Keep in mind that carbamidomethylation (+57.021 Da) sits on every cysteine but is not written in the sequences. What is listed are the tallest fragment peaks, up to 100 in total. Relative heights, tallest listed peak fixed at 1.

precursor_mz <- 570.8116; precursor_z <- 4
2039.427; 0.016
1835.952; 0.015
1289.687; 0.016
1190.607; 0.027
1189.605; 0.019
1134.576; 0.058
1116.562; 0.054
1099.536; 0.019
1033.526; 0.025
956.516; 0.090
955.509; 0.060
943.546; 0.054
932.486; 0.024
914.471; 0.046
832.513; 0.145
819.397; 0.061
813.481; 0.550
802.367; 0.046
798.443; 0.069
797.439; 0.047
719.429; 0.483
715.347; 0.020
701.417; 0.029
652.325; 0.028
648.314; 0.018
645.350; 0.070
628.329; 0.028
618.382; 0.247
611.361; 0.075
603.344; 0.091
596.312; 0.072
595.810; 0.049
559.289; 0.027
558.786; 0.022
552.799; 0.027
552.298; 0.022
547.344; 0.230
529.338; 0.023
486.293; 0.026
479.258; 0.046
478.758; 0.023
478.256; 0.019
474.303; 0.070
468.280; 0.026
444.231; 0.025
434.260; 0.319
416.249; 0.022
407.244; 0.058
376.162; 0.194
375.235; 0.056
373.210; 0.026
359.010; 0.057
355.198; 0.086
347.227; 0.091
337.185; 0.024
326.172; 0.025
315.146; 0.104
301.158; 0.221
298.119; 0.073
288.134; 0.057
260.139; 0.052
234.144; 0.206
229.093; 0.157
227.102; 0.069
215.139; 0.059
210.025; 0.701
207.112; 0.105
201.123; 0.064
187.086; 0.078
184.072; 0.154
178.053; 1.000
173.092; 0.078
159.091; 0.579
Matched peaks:
mz,ion
234.14,y2+
347.23,y3+
434.26,y4+
547.34,y5+
618.38,y6+
719.43,y7+
832.51,y8+
229.09,b2+
376.16,b3+
819.40,b7+
932.49,b8+
1033.53,b9+
1134.58,b10+
416.25,y4-H2O+
529.34,y5-H2O+
701.42,y7-H2O+
943.55,y9-NH3+
715.35,b6-NH3+
802.37,b7-NH3+
914.47,b8-H2O+
1116.56,b10-H2O+
558.79,b10-H2O++
652.33,b11-NH3++
173.09,internal TA
201.12,internal SI
215.14,internal IT
260.14,internal TW-CO
288.13,internal TW
315.15,internal WQ
373.21,internal TAIS
159.09,imm. W
559.29,b10-H2O++ isotope
Peptide candidates:
* NNFLKDSITTWQITAISLSK (confident, 99%)
Modified residues: none
Molecular formula: C103H166N26O32
Error: +0.5 ppm
Explained intensity: 46%
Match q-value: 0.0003
Order not shown by the fragments: L4-S7, W11-Q12, S19-K20
Likely interfering peptide: SGQFNLPEIVSFGTWHVVTR (4+, m/z 569.30): y3+ 375.24, y4+ 474.30, y5+ 611.36, y6+ 797.44, y8+ 955.51, y10+ 1189.61

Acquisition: Taxon: Salmo salar. Recorded for this sample: material: blood plasma. The enzyme used for digestion was trypsin. Spectrometer: Q Exactive.